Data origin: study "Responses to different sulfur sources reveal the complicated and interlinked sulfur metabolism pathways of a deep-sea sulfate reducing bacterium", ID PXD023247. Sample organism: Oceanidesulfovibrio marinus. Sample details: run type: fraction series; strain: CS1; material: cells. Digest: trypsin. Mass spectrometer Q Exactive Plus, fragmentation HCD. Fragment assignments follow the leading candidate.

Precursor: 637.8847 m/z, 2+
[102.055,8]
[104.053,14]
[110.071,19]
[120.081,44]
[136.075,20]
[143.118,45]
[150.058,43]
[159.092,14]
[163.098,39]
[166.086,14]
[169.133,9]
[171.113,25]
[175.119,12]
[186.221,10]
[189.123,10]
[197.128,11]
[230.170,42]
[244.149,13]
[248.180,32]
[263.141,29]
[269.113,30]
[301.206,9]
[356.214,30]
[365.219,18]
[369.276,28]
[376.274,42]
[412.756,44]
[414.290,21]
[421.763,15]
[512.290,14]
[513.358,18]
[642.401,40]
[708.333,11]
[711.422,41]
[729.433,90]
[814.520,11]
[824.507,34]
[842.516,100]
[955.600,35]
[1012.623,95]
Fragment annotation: 150.058 y1+ | 263.141 y2+ | 301.206 b1+ | 414.290 b2+ | 513.358 b3+ | 642.401 b4+ | 729.433 b5+ | 842.516 b6+ | 955.600 b7+ | 1012.623 b8+ | 711.422 b5-H2O+ | 824.507 b6-H2O+ | 814.520 a6+ | 143.118 internal-LG-CO | 171.113 internal-LG | 102.055 E immonium | 104.053 M immonium | 230.170 cleaved tag
Possible peptides:
#1 [+229.1629]-AIVESLLGIM, 99%
Modified residues: a TMT 6/10/11-plex tag on the N-terminus; Monoisotopic mass: 1273.7519 Da; Precursor mass error: +2.3 ppm; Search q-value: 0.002; From protein: Integration host factor subunit alpha (DQK91_03770, A0A6P1ZKF7); Taxon: Oceanidesulfovibrio marinus; Residues whose order the peaks leave open: none